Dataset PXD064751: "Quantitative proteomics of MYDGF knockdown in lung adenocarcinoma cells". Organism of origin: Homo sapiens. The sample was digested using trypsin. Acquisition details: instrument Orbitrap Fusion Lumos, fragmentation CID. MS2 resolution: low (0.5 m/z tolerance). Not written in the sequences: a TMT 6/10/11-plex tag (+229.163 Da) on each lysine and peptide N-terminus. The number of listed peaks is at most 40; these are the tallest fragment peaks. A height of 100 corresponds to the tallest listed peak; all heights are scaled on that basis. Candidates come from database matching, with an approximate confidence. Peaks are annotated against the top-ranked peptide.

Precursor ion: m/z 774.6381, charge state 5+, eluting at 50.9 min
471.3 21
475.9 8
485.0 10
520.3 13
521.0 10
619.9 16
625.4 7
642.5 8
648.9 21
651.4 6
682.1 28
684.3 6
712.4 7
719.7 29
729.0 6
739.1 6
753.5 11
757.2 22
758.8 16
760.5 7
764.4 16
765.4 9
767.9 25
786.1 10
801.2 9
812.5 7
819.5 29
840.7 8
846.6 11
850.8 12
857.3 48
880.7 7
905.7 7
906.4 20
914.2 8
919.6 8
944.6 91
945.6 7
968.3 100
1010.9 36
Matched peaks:
- y(14)^3+, 682.1
- y(15)^3+, 719.7
- y(18)^3+, 819.5
- y(21)^3+, 944.6
- y(23)^3+, 1010.9
- b(2), 471.3
- b(4), 625.4
- b(5), 712.4
- b(6), 840.7
- b(15)^2+, 914.2
- a(6), 812.5
- b(14)^2+ or y(19)^3+, 857.3
- y(22)^3+ or b(7), 968.3
Match: IQPGSQQADFLDALIVSMDVIQHETIGKK (99%)
Modifications: only the fixed ones | Molecular formula: C164[13C]12H289N40[15N]3O51S | Theoretical neutral mass: 3868.1377 Da | Mass error: +4.2 ppm | Intensity explained: 58% | Backbone bonds with an ion: 8 of 28 | Taxon: Homo sapiens | Neutral mass: 3868.154 Da | Residues the ladder does not order: I1-Q2, P3-G4, Q7-A8, D9-L11, D12-L14, V16-K29